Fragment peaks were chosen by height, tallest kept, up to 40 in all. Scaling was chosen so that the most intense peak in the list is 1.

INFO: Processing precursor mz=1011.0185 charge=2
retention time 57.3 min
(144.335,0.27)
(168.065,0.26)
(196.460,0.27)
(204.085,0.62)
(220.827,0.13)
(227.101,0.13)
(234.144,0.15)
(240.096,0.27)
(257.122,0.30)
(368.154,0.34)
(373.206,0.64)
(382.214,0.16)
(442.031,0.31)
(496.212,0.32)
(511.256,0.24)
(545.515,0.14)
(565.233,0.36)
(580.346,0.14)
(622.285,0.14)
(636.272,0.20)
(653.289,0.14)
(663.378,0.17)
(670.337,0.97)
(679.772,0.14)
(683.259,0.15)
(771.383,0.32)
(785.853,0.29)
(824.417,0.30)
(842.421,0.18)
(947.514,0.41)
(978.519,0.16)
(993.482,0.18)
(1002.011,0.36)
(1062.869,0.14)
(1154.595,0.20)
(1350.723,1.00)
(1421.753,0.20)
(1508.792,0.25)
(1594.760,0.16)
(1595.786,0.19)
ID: QQQQSAPVAQLATPAEPEK, 99%
PTMs: none | Molecular formula: C86H141N25O31 | Share of listed intensity explained: 54% | Cleavages seen: 9 of 18 | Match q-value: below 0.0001 | From protein: Calcium homeostasis endoplasmic reticulum protein (CHERP, A0A671UWP4) | Position in protein: 420-438 | Taxon: Sparus aurata | Stretches of unproven order: P7-V8, A9-L11, P14-E16, P17-K19
Peak annotations: y3 at 373.206, y6 at 670.337, y7 at 771.383, y8 at 842.421, y11 at 1154.595, y13 at 1350.723, y14 at 1421.753, y15 at 1508.792, b2 at 257.122, y8-H2O at 824.417, b2-NH3 at 240.096, b3-NH3 at 368.154, b4-NH3 at 496.212, b6-H2O at 653.289, precursor-H2O^2+ at 1002.011, int EP at 227.101, int PVAQLA at 580.346

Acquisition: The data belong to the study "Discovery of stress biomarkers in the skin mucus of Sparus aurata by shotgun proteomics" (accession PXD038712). The origin of the sample is Sparus aurata. Experimental condition: material: skin mucus; treatment: hypoxia. Proteins were subjected to digestion with trypsin. The spectra were recorded on Q Exactive.